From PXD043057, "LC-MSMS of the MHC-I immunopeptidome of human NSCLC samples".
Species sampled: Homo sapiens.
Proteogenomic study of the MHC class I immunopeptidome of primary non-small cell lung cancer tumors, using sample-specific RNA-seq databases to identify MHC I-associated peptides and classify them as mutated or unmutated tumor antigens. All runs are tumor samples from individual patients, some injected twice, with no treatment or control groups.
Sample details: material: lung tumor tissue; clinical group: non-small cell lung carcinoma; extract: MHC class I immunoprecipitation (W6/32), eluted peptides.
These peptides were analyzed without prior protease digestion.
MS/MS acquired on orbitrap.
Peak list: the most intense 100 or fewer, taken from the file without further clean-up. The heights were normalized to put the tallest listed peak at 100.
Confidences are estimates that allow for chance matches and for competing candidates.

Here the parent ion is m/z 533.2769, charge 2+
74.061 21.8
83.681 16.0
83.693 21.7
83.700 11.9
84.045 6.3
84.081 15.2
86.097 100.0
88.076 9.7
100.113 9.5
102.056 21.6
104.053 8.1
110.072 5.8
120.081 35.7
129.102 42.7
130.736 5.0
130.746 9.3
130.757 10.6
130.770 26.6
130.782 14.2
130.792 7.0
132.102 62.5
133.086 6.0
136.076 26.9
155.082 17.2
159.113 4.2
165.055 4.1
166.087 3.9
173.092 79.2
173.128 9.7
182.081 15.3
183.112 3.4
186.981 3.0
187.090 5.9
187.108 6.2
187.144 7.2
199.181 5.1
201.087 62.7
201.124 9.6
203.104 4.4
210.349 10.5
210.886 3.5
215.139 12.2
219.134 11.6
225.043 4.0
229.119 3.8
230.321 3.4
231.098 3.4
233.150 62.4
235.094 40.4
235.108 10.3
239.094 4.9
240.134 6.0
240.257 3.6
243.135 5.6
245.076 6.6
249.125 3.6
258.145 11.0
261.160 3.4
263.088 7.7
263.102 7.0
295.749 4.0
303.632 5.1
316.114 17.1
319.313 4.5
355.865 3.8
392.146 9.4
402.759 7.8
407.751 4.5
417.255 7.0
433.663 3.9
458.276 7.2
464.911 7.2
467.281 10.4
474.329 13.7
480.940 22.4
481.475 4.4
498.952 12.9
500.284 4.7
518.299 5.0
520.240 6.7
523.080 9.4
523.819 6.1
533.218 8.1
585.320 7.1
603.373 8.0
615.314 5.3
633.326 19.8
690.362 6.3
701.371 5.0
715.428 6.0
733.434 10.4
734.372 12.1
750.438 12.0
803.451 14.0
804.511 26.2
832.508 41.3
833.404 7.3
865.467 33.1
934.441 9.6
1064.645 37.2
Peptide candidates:
#1 AEDFEKLTL: very high, 99%
Precursor mass error: +0.2 ppm | Intensity explained: 42% | Cleavages seen: 6 of 8
Identified fragments: 74.06 = immonium T; 84.05 = immonium E-H2O; 84.08 = immonium K-NH3; 86.10 = immonium L/I; 102.06 = immonium E; 120.08 = immonium F; 132.10 = y1; 173.09 = a2; 201.09 = b2; 215.14 = y2-H2O; 233.15 = y2; 316.11 = b3; 392.15 = internal EDF; 474.33 = y4; 518.30 = internal FEKL; 520.24 = internal DFEK; 603.37 = y5; 750.44 = y6; 833.40 = b7; 865.47 = y7